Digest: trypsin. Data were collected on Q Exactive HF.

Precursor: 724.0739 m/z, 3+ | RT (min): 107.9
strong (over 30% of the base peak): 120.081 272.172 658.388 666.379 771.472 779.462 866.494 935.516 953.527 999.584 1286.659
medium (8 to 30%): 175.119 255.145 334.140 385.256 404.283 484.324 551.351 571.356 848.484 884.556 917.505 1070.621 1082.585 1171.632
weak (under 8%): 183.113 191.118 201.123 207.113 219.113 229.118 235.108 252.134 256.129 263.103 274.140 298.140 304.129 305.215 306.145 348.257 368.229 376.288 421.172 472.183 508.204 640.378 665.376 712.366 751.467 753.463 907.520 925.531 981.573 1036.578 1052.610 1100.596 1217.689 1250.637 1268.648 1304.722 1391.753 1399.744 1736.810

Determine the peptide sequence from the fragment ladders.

The neutral mass calculated from the precursor m/z 724.0739 and charge 3+ is 2169.200 Da.

y series | from C-terminus | start H2O + H+ (19.018):
y1 175.119: +156.101 = R
y2 272.172: +97.053 = P
y3 385.256: +113.084 = L/I
y4 484.324: +99.068 = V
y5 571.356: +87.032 = S
y6 658.388: +87.032 = S
y7 771.472: +113.084 = L/I
y8 884.556: +113.084 = L/I
y9 999.584: +115.028 = D
y10 1070.621: +71.037 = A
y11 1217.689: +147.068 = F
y12 1304.722: +87.033 = S
y13 1391.753: +87.031 = S
Going from the last y ion to the whole peptide (MH+): 778.45 = unidentified residues

In the b series, reading runs from the N-terminus and begins at a proton (1.007):
b1 404.283: +403.276 = V with the terminal +304.21
b2 551.351: +147.068 = F
b3 666.379: +115.028 = D
b4 779.462: +113.083 = L/I
b5 866.494: +87.032 = S
b6 953.527: +87.033 = S
b7 1100.596: +147.069 = F
b8 1171.632: +71.036 = A
b9 1286.659: +115.027 = D
b10 1399.744: +113.085 = L/I

Record: peptide (tmtpro)-VFDISSFADLLSSVLPR, matched; mass 2169.201 Da, calculated. Note that the steps do not separate L from I.

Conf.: 0.99
Ion assignments: immonium F = 120.081, y1 = 175.119, internal IS-H2O = 183.113, internal FA-CO = 191.118, internal IS = 201.123, internal SF-CO = 207.113, internal FA = 219.113, internal DI = 229.118, internal SF = 235.108, y2-NH3 = 255.145, internal SSV-H2O = 256.129, internal FD = 263.103, y2 = 272.172, internal SSV = 274.140, whole tag = 305.215, internal SFA = 306.145, internal FAD = 334.140, y3-NH3 = 368.229, a1 = 376.288, y3 = 385.256, b1 = 404.283, internal SFAD = 421.172, y4 = 484.324, b2 = 551.351, y5 = 571.356, y6-H2O = 640.378, y6 = 658.388, b3 = 666.379, a4 = 751.467, y7-H2O = 753.463, y7 = 771.472, b4 = 779.462, b5-H2O = 848.484, b5 = 866.494, y8 = 884.556, a6 = 925.531, b6-H2O = 935.516, b6 = 953.527, y9-H2O = 981.573, y9 = 999.584, y10-H2O = 1052.610, y10 = 1070.621, b7-H2O = 1082.585, b7 = 1100.596, b8 = 1171.632, y11 = 1217.689, b9-H2O = 1268.648, b9 = 1286.659, y12 = 1304.722, y13 = 1391.753, b10 = 1399.744